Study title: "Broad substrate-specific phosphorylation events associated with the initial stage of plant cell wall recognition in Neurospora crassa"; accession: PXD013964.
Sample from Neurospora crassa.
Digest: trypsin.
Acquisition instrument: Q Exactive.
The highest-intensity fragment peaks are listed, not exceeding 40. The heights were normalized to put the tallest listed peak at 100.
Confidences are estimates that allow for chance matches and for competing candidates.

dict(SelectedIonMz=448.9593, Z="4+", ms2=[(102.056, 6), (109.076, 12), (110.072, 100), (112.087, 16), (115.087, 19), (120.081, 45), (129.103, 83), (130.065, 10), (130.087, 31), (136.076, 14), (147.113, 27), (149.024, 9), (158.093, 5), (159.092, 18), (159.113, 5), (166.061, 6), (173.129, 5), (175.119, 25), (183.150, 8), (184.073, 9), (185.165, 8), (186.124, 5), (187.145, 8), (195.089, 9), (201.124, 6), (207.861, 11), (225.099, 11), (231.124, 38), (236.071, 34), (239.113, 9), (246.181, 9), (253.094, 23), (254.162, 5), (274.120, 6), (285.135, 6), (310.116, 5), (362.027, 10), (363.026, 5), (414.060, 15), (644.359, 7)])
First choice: THS[+79.9663]RAEDFHSWLVK
Certainty: very low
Alternative assignments: THSRAEDFHS[+79.9663]WLVK - very low; T[+79.9663]HSRAEDFHSWLVK - very low
The doubt is over which residue is modified.
Measured neutral mass: 1791.808 Da
Peaks accounted for for the first candidate: 102.056 = E immonium, 110.072 = H immonium, 112.087 = R-NH3 immonium, 120.081 = F immonium, 129.103 = y1-H2O, 130.087 = y1-NH3, 147.113 = y1, 159.092 = W immonium, 239.113 = b2, 246.181 = y2